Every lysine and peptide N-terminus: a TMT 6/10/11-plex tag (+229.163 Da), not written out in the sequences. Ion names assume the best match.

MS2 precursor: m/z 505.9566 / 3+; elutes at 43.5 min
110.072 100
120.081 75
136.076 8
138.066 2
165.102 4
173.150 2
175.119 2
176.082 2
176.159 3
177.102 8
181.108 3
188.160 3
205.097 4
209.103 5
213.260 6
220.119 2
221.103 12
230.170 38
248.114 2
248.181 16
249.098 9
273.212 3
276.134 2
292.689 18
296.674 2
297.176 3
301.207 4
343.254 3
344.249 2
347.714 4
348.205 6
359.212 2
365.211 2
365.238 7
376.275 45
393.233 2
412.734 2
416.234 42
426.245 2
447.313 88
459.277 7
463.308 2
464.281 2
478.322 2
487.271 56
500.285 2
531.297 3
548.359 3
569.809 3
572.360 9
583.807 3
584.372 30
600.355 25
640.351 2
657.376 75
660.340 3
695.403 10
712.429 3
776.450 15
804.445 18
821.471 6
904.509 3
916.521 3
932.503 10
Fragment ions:
y1	376.275
y2	447.313
y3	584.372
y3^2	292.689
y4	712.429
y6	916.521
b1	301.207
b2	416.234
b3	487.271
b4	600.355
b5	657.376
b6	804.445
b7	932.503
y4-17	695.403
y4-17^2	348.205
a1	273.212
a3	459.277
a4	572.360
a6	776.450
a7	904.509
prec-17^3	500.285
internal-GF-28	177.102
internal-HA-28	181.108
internal-GF	205.097
internal-HA	209.103
internal-FQ	276.134
H immonium	110.072
F immonium	120.081
cleaved tag	230.170
Sequence: ADAIGFQHAK
Confidence in the match: secure
PTMs: only the fixed ones | Formula: C63[13C]8H112N16[15N]2O18 | Error: -8.7 ppm | Share of listed intensity explained: 84% | From protein: Nebulin (NEB, F6U1P4) | Protein's organism: Equus caballus | Residues whose order the peaks leave open: none

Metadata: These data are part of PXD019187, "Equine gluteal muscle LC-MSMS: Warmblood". Origin (species): Equus caballus. Conditions of this sample: strain: Warmblood; material: gluteus medius muscle; mixed groups: myofibrillar myopathy and control horses in one TMT10 set; extract: RIPA buffer protein extract, tryptic peptides. Proteins were cut into peptides with trypsin. Instrument used: Q Exactive HF.